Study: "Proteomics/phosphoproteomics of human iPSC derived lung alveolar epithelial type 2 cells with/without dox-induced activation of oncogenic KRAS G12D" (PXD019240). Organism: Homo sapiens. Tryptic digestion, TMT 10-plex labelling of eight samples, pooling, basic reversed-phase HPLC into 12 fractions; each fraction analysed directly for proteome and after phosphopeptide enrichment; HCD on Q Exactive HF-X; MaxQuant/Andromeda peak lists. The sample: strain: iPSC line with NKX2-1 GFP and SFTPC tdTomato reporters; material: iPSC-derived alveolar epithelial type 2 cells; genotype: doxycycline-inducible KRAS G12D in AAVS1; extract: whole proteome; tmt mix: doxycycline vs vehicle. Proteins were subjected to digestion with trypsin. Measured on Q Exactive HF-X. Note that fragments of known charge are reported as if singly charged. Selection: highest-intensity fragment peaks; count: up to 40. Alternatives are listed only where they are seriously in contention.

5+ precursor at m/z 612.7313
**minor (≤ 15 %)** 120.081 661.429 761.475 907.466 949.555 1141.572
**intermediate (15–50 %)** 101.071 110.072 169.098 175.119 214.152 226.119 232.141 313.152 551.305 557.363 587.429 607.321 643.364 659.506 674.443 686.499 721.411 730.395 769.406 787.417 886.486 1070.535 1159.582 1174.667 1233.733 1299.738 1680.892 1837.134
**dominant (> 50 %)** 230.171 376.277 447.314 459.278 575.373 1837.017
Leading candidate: [TMT6plex]-TQPSSGVDSAVGTLPATSPQSTSVQAK[TMT6plex]
Match probability: 99%
Modifications: a TMT 6/10/11-plex tag on the N-terminus and a TMT 6/10/11-plex tag on K27
Calculated mass: 3058.6188 Da
Bonds covered: 13 of 26
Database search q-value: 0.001
Source protein: Treacle protein (TCOF1, Q13428)
Residues: 1094-1120
Protein's organism: Homo sapiens
Observed mass: 3058.620 Da
Peak annotations:
| m/z | ion |
|---|---|
| 101.071 | imm. Q |
| 169.098 | internal PA |
| 226.119 | internal QP |
| 230.171 | tag ion |
| 313.152 | internal QPS |
| 376.277 | y1 |
| 447.314 | y2 |
| 459.278 | b2 |
| 557.363 | y3-H2O |
| 575.373 | y3 |
| 643.364 | b4 |
| 674.443 | y4 |
| 730.395 | b5 |
| 761.475 | y5 |
| 769.406 | b6-H2O |
| 787.417 | b6 |
| 886.486 | b7 |
| 949.555 | y7 |
| 1070.535 | b9-H2O |
| 1141.572 | b10-H2O |
| 1159.582 | b10 |
| 1174.667 | y9 |